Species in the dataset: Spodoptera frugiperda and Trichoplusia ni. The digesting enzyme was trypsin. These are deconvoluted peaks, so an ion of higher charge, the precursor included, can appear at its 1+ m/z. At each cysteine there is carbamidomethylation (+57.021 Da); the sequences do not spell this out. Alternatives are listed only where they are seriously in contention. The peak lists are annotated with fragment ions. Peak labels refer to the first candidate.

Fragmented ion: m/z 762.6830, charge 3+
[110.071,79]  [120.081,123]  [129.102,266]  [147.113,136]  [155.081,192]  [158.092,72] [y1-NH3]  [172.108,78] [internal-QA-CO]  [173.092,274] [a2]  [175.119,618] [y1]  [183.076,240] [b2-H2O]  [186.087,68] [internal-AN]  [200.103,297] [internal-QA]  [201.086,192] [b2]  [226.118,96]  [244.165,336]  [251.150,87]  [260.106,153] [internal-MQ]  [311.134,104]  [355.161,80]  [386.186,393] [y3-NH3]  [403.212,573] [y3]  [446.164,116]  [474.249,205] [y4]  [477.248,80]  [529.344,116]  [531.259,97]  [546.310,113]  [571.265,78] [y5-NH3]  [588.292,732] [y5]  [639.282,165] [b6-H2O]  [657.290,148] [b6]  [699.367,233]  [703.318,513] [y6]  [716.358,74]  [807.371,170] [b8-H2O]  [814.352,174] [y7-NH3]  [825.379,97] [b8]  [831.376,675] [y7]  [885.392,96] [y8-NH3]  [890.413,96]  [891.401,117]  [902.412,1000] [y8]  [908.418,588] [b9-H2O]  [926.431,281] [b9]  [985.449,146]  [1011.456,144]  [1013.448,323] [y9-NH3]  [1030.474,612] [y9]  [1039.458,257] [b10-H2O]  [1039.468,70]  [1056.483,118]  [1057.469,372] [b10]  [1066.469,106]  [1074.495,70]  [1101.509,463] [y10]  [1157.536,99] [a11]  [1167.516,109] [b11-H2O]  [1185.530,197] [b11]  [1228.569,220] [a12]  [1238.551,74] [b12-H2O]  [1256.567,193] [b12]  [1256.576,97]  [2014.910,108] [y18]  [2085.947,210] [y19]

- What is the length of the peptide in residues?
  21 residues long.

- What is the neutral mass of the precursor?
  It is 2285.027 Da, since (m/z − 1.00728) × 3 gives that value.

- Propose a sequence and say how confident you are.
  EAANDRPATMQAQAQDNAPMR
Probability: 99%

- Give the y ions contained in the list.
  y1, y3, y4, y5, y6, y7, y8, y9, y10, y18 and y19.